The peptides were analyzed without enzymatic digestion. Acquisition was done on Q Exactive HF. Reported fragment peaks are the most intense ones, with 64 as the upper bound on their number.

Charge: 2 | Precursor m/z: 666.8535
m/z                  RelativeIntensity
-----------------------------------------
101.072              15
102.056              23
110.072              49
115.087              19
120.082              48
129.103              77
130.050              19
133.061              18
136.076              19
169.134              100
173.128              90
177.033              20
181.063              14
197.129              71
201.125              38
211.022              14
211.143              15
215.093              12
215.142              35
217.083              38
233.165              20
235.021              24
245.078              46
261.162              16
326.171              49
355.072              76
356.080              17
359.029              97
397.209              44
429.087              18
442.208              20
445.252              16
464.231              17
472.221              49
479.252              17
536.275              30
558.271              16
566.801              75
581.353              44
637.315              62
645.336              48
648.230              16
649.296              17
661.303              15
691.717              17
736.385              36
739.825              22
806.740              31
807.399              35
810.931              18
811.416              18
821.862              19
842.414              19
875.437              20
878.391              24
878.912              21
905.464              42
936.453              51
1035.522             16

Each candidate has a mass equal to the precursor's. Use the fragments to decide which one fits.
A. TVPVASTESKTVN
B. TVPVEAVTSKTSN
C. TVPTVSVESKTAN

B, peptide TVPVEAVTSKTSN. b and y ions matched in the spectrum: 5 for A, 8 for B and 4 for C.

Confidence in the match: 99%
Annotated peaks:
133.06	y1
536.28	y5
637.32	y6
736.39	y7
936.45	y9
1035.52	y10
566.80	y11^2+
201.13	b2
173.13	a2
326.17	int(PVE)
397.21	int(PVEA)
102.06	immonium E